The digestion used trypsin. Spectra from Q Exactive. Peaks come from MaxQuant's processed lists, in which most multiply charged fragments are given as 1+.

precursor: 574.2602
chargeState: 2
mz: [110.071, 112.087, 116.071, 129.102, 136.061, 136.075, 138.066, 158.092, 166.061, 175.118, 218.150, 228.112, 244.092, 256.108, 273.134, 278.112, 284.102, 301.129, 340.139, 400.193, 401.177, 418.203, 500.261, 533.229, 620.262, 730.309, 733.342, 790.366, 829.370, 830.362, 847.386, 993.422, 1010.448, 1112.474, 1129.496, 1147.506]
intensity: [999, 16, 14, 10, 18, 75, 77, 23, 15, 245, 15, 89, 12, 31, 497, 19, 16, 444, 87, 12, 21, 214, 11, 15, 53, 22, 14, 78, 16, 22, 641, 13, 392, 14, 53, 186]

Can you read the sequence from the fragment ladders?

Precursor at m/z 574.2602 and 2+, hence neutral mass 1146.506 Da.

Series: y; read from: C-terminus; start: water plus a proton (19.018):
y1 175.118: +156.100 = R
y3 418.203: +243.085 = possibly D + Q, or E + N, or G + W
y4 533.229: +115.026 = D
y5 620.262: +87.033 = S
y6 733.342: +113.080 = L/I
y7 790.366: +57.024 = G
y8 847.386: +57.020 = G
y9 1010.448: +163.062 = Y
End of the y ladder to MH+: 137.07 = H

Reading the b ions from the N-terminus, with a proton (1.007) as the start:
b2 301.129: +300.122 = possibly H + Y, or N + W
b ion 730.309: +429.180 = an open gap
From the final b ion to the whole peptide (MH+ minus water): 399.19 = an open gap

So far the sequence reads HYGGLSD[243.085 Da]R, with masses in place of the unread parts. Leu and Ile weigh the same, so both are written L.

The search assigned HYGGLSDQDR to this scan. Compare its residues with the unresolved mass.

- QD: calculated 243.086, observed 243.085
Whole peptide: calculated 1146.505 Da, measured 1146.506.

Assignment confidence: 99%
Peak annotations:
* 110.071 = Imm-H
* 847.386 = y8
* 273.134 = a2
* 301.129 = b2
* 1010.448 = y9
* 175.118 = y1
* 418.203 = y3
* 1147.506 = precursor
* 340.139 = b3-H2O
* 790.366 = y7
* 136.075 = Imm-Y
* 620.262 = y5
* 158.092 = y1-NH3
* 830.362 = y8-NH3
* 730.309 = b7
* 401.177 = y3-NH3
* 278.112 = int YGG
* 829.370 = y8-H2O
* 112.087 = Imm-R-NH3
* 533.229 = y4
* 733.342 = y6
* 993.422 = y9-NH3
* 400.193 = y3-H2O
* 244.092 = int DQ